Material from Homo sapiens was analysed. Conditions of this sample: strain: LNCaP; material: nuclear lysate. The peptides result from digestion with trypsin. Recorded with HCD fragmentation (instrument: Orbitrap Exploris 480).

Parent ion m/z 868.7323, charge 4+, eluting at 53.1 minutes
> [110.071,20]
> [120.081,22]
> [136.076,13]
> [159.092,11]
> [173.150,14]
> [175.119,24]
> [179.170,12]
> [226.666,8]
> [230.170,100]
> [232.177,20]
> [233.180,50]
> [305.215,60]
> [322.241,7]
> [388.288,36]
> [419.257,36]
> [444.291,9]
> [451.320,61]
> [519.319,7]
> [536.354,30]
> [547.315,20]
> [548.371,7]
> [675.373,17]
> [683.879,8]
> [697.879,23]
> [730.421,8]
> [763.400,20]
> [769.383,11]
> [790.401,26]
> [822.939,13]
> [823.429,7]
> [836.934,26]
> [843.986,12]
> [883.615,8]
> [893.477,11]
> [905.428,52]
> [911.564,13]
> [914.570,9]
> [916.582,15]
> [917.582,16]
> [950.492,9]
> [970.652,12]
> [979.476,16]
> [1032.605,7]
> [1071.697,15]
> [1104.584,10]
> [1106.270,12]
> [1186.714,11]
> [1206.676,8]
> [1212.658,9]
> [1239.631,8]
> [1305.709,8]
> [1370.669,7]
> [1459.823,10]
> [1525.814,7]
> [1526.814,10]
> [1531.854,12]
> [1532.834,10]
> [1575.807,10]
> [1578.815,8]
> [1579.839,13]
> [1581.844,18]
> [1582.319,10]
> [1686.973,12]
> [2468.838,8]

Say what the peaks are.
y1 (451.320) | intact tag (305.215) | b5 (905.428) | b1 (419.257) | y4^2 (536.354) | b9^2 (836.934) | b4 (790.401) | b7^2 (697.879) | imm(F) (120.081) | b8^2 (763.400) | b2 (547.315) | b3 (675.373) | y4 (1071.697) | y10 (1686.973) | y10^2 (843.986) | y3 (970.652) | b10^2 (893.477) | imm(W) (159.092) | b12^2 (950.492) | y2 (883.615) | y7^2 (730.421) | a2 (519.319)

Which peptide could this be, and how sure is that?
* [TMTpro]-NQQDDGK[TMTpro]MFIGGLSWDTSK[TMTpro]K[TMTpro]	0.99